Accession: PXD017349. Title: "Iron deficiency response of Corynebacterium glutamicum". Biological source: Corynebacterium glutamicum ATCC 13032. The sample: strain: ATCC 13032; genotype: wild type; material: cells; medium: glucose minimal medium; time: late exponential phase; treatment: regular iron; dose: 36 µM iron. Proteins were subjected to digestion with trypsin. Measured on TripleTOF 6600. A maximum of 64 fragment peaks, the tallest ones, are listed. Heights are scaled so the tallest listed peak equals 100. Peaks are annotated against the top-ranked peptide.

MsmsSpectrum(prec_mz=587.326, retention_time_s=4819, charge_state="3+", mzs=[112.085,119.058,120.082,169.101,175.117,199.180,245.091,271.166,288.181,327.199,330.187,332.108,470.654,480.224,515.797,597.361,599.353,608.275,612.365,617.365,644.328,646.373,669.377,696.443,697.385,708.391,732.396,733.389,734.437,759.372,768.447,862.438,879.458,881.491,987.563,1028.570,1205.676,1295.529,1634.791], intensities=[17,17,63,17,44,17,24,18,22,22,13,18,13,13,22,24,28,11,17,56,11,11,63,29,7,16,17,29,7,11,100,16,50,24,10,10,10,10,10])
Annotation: b(7) at 768.447, imm. F at 120.082, y(5) at 617.365, y(7) at 879.458, y(1) at 175.117, y(5)-18 at 599.353, int DES at 332.108, y(6) at 732.396, y(7)-17 at 862.438, b(9) at 1028.570
Sequence: VGIRVQDIFDESILR - fairly confident, 90%
Calculated monoisotopic mass: 1758.9628 Da | Backbone bonds with an ion: 5 of 14 | From protein: Adenylosuccinate synthetase (purA, Q8NM16) | Position in protein: 143-157 | Precursor neutral mass: 1758.956 Da